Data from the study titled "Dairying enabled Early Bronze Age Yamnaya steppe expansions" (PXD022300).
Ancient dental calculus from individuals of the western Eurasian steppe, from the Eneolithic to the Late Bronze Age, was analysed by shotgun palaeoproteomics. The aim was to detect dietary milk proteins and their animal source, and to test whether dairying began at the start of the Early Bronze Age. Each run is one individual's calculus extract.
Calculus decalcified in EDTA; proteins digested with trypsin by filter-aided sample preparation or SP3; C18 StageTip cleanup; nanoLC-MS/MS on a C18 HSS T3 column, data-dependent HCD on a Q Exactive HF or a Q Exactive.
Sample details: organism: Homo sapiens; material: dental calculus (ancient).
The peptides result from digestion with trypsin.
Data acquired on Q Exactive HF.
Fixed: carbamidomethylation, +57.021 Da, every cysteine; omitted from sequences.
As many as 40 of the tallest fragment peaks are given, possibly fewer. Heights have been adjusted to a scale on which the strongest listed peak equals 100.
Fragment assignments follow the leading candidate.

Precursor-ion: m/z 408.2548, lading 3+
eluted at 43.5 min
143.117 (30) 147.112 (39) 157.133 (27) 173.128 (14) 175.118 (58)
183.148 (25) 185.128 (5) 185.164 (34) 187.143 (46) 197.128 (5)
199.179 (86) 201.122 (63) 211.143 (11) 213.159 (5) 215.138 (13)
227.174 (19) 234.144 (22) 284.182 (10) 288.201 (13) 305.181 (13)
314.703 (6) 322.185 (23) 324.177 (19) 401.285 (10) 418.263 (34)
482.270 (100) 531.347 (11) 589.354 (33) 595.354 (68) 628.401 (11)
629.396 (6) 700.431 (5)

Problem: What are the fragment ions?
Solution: {"y1": 147.112, "y2": 234.144, "y3": 305.181, "y4": 418.263, "y5": 531.347, "y6": 628.401, "y6^2": 314.703, "b4": 482.270, "b5": 595.354, "y4-NH3^2": 201.122, "b3-H2O^2": 175.118, "internal IA-CO": 157.133, "internal LP-CO": 183.148, "internal IA": 185.128, "internal II-CO": 199.179, "internal LP": 211.143, "internal II": 227.174}

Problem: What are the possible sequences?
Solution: LRPDLPIIASK, probability 0.99

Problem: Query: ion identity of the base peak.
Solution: m/z: 482.270 | Ion: b4 | Description: the first 4 residues (LRPD), charge 1+

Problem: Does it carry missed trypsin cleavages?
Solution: No site was missed.

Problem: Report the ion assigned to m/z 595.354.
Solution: For m/z 595.354, the assignment is b5: the first 5 residues (LRPDL), charge 1+.